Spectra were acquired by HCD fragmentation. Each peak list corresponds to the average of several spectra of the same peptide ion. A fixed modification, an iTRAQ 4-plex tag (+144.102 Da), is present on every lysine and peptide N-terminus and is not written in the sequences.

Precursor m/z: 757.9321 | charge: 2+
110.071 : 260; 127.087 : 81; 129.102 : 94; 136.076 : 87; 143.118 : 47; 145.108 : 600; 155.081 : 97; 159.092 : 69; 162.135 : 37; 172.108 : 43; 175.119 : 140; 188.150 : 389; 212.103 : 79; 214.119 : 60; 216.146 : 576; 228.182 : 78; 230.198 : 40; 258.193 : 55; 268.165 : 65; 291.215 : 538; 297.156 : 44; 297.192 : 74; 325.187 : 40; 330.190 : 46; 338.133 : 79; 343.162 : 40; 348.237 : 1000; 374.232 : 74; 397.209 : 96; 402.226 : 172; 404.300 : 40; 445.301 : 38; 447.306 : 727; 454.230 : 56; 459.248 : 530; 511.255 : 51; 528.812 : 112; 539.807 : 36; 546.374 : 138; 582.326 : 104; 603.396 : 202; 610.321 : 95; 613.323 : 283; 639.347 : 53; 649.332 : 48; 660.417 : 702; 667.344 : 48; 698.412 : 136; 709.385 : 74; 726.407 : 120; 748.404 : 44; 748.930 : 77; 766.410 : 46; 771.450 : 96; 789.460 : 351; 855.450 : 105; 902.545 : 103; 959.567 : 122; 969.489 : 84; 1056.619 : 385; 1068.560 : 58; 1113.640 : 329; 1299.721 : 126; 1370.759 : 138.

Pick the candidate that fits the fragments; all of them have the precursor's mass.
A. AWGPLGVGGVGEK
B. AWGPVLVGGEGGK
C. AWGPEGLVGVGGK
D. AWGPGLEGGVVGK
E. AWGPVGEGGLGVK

Option: D; peptide: AWGPGLEGGVVGK. b and y ion matches: 11 for A, 10 for B, 12 for C, 21 for D and 11 for E.

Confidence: secure
Labelled peaks: 291.215 is y1 | 348.237 is y2 | 447.306 is y3 | 546.374 is y4 | 603.396 is y5 | 660.417 is y6 | 789.460 is y7 | 902.545 is y8 | 959.567 is y9 | 1056.619 is y10 | 528.812 is y10++ | 1113.640 is y11 | 1299.721 is y12 | 216.146 is b1 | 402.226 is b2 | 459.248 is b3 | 613.323 is b5 | 726.407 is b6 | 855.450 is b7 | 969.489 is b9 | 1068.560 is b10 | 771.450 is y7-H2O | 188.150 is a1 | 374.232 is a2 | 698.412 is a6 | 748.930 is precursor-H2O++ | 127.087 is int(GP-CO) | 155.081 is int(GP) | 212.103 is int(GPG) | 214.119 is int(GGV) | 268.165 is int(PGL) | 325.187 is int(GPGL) | 343.162 is int(EGGV) | 397.209 is int(PGLE) | 454.230 is int(PGLEG) | 511.255 is int(PGLEGG) | 159.092 is Imm-W | 145.108 is whole tag